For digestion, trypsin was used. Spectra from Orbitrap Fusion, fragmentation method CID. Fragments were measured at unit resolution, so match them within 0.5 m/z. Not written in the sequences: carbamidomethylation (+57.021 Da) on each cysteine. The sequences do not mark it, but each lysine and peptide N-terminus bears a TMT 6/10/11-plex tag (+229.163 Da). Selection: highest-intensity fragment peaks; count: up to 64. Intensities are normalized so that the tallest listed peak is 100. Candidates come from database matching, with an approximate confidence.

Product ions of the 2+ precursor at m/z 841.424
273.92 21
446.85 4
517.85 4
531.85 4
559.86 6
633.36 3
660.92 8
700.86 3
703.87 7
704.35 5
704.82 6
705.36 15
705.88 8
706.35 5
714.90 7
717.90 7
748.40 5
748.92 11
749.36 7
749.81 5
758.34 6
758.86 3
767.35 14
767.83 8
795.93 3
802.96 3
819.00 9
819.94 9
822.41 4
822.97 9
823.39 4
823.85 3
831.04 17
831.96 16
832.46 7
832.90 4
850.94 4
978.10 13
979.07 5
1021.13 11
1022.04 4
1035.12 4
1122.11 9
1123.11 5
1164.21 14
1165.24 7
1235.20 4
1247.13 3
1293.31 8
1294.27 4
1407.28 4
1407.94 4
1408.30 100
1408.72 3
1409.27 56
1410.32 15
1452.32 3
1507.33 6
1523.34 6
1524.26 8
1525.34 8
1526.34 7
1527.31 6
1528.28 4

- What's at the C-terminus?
  R (arginine).

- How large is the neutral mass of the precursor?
  Result 1680.833 Da; calc: (m/z − 1.00728) × 2.

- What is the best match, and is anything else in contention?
  GCLTGLFGEEDVR
Confidence in the match: 99%

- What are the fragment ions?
  * 1408.30 = b11
* 273.92 = y2
* 831.04 = b6
* 1164.21 = b9
* 978.10 = b7
* 1021.13 = y9
* 1122.11 = y10
* 1293.31 = b10
* 660.92 = b4
* 717.90 = b5
* 1165.24 = b9 M+1
* 703.87 = y6
* 1507.33 = b12
* 559.86 = b3
* 1123.11 = y10 M+1
* 979.07 = b7 M+1
* 850.94 = y7
* 1294.27 = b10 M+1
* 1035.12 = b8
* 531.85 = a3
* 1235.20 = y11
* 446.85 = b2
* 517.85 = y4
* 1022.04 = y9 M+1

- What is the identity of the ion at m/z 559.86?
  That's b3 at m/z 559.86, in other words the first 3 residues (GCL), charge 1+.

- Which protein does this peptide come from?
  Interleukin-17D (IL17D, Q8TAD2), residues 118 to 130.

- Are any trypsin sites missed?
  Count: 0.

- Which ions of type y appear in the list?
  y2, y4, y6, y7, y9, y10 and y11.